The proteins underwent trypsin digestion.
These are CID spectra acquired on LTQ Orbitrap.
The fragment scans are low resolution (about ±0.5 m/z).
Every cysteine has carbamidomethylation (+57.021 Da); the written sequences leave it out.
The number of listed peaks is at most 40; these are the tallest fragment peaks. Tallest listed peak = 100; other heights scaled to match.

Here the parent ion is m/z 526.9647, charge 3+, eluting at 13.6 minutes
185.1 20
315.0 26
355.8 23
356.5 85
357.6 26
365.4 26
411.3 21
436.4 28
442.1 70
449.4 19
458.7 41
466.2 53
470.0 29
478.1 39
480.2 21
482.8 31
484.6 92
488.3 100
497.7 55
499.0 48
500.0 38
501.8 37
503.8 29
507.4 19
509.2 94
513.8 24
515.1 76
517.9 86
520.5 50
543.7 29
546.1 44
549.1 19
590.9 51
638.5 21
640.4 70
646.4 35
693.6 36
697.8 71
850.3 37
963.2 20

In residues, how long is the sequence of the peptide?
15 residues long.

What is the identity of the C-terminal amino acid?
Arginine (R).

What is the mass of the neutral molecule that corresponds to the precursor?
1577.872 Da. Working: subtract the proton mass 1.00728 from the m/z, then multiply by 3.

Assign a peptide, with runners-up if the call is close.
ALDVHAKDLKANGAR
ID confidence: 99%

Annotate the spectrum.
y5 (488.3), y7 2+ (365.4), y11 2+ (590.9), y12 2+ (640.4), y13 2+ (697.8), b2 (185.1), b8 (850.3)

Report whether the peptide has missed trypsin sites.
2 missed: after K7 and K10.